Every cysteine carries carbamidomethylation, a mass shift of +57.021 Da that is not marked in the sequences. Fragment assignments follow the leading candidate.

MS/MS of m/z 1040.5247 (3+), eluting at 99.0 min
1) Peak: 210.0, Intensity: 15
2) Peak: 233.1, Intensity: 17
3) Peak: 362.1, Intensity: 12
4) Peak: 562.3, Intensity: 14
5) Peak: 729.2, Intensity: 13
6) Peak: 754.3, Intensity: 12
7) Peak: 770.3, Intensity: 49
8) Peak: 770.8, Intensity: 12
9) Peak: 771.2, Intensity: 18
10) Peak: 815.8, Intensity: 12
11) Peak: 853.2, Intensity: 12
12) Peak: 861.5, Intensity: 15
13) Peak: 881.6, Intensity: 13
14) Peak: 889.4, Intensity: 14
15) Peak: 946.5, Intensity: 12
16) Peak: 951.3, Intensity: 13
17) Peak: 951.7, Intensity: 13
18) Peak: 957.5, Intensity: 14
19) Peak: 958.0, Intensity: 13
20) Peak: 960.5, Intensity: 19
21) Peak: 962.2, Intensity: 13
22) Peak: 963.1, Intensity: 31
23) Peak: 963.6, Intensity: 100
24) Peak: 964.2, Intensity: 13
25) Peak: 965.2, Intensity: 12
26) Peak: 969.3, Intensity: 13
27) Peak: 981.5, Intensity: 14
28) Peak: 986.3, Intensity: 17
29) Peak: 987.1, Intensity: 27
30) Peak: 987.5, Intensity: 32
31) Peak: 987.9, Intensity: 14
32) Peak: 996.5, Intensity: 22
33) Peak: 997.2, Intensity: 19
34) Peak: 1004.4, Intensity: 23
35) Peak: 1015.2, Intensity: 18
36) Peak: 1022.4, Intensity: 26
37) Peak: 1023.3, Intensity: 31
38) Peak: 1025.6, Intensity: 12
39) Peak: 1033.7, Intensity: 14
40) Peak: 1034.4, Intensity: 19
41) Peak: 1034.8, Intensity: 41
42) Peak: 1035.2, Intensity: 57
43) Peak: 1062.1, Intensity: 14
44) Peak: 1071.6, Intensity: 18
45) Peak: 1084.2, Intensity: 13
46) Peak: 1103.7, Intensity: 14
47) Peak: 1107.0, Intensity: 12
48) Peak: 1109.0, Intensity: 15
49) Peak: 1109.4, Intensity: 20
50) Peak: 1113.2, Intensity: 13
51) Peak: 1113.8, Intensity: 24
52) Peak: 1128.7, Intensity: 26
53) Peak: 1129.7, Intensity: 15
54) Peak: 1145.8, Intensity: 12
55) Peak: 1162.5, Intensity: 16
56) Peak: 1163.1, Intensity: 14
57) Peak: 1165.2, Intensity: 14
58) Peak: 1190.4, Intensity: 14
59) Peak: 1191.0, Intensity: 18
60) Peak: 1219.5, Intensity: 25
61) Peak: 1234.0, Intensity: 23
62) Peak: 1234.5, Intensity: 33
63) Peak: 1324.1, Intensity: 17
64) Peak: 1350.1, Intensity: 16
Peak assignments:
m/z 562.3: y5
m/z 861.5: y8 +SVL
m/z 1071.6: y10 +PL
m/z 1128.7: y11 +G
m/z 1004.4: y18^2
m/z 963.6: y25^3
m/z 233.1: b2 +MT
m/z 957.5: b8
m/z 996.5: b16^2
m/z 987.5: b16-18^2
m/z 815.8: b13^2 or b21^3
m/z 1034.8: precursor-18^3
m/z 1129.7: y11 13C
Best hit: MTPEELQKREEEEFNTGPLSVLTQSVK [fairly confident, 90%]
Chemical formula: C134H219N35O48S; Monoisotopic mass: 3118.5492 Da; Share of listed intensity explained: 27%; Bond coverage: 7 of 26; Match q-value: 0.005; Protein's organism: Homo sapiens; Measured neutral mass: 3118.552 Da; Stretches of unproven order: M1-T2, P3-K8, E10-T16, P18-L19, S20-L22, T23-K27

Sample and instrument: Sample: Homo sapiens. enzyme=trypsin. Acquired on Orbitrap Fusion Lumos with HCD. Expect fragment mass errors of up to 0.5 m/z.